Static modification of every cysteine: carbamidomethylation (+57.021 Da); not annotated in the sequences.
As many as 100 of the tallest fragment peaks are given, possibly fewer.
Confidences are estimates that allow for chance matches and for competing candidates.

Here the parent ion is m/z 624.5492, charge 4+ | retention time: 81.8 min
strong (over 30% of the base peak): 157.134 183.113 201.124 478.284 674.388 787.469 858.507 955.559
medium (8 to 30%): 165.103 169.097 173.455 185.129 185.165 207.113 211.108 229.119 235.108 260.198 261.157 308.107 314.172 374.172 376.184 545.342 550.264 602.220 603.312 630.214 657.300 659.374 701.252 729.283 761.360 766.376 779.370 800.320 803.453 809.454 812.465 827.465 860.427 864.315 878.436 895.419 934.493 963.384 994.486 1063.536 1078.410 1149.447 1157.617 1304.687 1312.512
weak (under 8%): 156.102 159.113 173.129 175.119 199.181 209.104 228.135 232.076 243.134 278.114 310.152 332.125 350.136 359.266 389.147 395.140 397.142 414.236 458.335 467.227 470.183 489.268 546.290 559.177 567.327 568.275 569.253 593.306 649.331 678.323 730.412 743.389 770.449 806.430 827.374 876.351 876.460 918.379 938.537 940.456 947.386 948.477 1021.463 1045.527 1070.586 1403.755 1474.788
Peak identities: 545.342 = y4; 674.388 = y5; 787.469 = y6; 858.507 = y7; 955.559 = y8; 478.284 = y8^2; 1070.586 = y9; 1157.617 = y10; 1304.687 = y11; 1403.755 = y12; 1474.788 = y13; 806.430 = y14^2; 678.323 = y17^3; 229.119 = b2; 770.449 = y6-17; 938.537 = y8-17; 211.108 = b2-18; 374.172 = b3-18; 201.124 = a2; 310.152 = int(THA); 314.172 = int(AIE); 332.125 = int(FSD-18); 350.136 = int(FSD); 395.140 = int(YAC); 470.183 = int(CTHA); 559.177 = int(CCTH); 567.327 = int(PAIER)
First choice: EVYACCTHAVFSDPAIERLEK, probability 0.98
Modifications: only the fixed ones
Elemental formula: C108H167N29O35S2
Mass error: +2.2 ppm
Bond coverage: 13 of 20
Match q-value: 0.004
Organism: Fusobacterium nucleatum
Residues the ladder does not order: E1-V2, Y3-A4, C5-T7, R18-K21

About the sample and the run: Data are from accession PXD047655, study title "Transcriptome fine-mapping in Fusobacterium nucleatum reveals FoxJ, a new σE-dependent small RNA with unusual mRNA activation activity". Species of origin: Fusobacterium nucleatum subsp. nucleatum ATCC 23726. The sample: strain: ATCC 23726; material: cells; genome: NZ_CP028109.1. The digestion used trypsin. These are HCD spectra acquired on Orbitrap Fusion.